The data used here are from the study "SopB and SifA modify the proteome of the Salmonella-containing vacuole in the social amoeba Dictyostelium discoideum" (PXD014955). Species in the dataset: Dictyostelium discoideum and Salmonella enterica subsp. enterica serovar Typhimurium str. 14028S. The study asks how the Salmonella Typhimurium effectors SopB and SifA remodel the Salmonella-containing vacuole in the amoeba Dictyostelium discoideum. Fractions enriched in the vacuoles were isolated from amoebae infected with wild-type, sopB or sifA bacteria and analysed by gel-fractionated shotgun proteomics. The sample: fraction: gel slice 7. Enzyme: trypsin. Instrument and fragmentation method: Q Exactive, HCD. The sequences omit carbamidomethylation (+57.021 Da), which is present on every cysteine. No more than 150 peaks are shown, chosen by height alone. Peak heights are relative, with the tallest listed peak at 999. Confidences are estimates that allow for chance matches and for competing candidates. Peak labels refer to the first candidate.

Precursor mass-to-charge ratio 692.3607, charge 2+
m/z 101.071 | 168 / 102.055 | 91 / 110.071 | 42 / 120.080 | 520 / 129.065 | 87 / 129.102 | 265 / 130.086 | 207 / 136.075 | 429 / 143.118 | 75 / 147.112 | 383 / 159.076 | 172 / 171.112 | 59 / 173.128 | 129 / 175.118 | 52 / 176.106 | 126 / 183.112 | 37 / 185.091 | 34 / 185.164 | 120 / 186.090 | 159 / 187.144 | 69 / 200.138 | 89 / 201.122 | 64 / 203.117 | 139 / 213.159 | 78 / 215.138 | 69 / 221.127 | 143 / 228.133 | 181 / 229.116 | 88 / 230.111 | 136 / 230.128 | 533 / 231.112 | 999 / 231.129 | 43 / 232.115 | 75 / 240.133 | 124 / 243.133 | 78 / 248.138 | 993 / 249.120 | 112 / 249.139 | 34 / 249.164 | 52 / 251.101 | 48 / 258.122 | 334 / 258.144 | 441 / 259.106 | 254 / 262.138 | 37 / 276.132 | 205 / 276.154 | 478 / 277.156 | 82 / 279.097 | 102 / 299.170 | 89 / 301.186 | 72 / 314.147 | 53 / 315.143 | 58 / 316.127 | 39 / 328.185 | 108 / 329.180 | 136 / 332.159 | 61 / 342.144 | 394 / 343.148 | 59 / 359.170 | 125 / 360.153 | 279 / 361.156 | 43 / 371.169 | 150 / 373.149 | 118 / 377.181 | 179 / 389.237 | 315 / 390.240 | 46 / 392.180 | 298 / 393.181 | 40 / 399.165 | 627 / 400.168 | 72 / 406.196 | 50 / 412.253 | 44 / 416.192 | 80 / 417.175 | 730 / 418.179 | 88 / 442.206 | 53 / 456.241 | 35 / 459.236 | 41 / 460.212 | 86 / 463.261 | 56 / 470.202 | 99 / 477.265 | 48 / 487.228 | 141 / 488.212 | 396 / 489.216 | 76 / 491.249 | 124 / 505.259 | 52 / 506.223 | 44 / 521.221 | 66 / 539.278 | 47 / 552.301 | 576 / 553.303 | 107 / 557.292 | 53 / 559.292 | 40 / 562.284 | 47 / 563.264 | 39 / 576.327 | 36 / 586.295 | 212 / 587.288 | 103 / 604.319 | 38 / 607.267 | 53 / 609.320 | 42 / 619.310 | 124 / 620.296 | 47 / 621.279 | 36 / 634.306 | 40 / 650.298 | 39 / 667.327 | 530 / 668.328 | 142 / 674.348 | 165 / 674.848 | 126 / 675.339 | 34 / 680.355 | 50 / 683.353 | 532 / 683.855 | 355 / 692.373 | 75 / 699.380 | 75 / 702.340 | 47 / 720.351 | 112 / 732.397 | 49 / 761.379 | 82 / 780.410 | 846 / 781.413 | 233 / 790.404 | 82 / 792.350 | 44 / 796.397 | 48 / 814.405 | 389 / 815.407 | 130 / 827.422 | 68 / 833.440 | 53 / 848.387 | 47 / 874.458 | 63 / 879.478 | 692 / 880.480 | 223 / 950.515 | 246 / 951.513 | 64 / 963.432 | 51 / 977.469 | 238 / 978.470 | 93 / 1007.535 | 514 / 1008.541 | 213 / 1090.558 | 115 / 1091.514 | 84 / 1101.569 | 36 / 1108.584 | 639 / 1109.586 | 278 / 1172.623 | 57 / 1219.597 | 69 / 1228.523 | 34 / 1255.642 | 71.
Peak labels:
147.112,y1 +K
276.154,y2 +E
389.237,y3 +I
552.301,y4 +Y
667.327,y5 +D
780.410,y6 +I
879.478,y7 +V
950.515,y8 +A
1007.535,y9 +G
1255.642,y11 +FT
276.132,b2 +QF
377.181,b3 +T
129.102,y1-18
130.086,y1-17
258.144,y2-18
650.298,y5-17
258.122,b2-18
259.106,b2-17
359.170,b3-18
360.153,b3-17
416.192,b4-18
417.175,b4-17
487.228,b5-18
488.212,b5-17
586.295,b6-18
699.380,b7-18
814.405,b8-18
977.469,b9-18
1090.558,b10-18
1219.597,b11-18
101.071,a1
248.138,a2
683.353,precursor-18^2+
129.065,int. GA
143.118,int. AV-28
159.076,int. TG
171.112,int. AV
185.164,int. VI-28
201.122,int. ID-28
213.159,int. VI
215.138,int. IE-28
221.127,int. FT-28
228.133,int. GAV
229.116,int. ID
230.111,int. TGA
231.112,int. FT-18
243.133,int. IE
249.120,int. FT
251.101,int. DY-28
279.097,int. DY
328.185,int. VID
329.180,int. TGAV
392.180,int. IDY
406.196,int. YIE
491.249,int. VIDY
521.221,int. DYIE
102.055,immonium E
120.080,immonium F
136.075,immonium Y
232.115,int. FT-18 isotope
249.139,a2 isotope
277.156,y2 isotope
361.156,b3-17 isotope
390.240,y3 isotope
393.181,int. IDY isotope
418.179,b4-17 isotope
489.216,b5-17 isotope
553.303,y4 isotope
668.328,y5 isotope
683.855,precursor-18^2+ isotope
781.413,y6 isotope
815.407,b8-18 isotope
880.480,y7 isotope
951.513,y8 isotope
978.470,b9-18 isotope
1008.541,y9 isotope
Assignment: QFTGAVIDYIEK (99%)
Chemical formula: C64H98N14O20 | Monoisotopic mass: 1382.7082 Da | Explained intensity: 71% | Organism: Dictyostelium discoideum | Precursor neutral mass: 1382.707 Da | Order taken from the database: none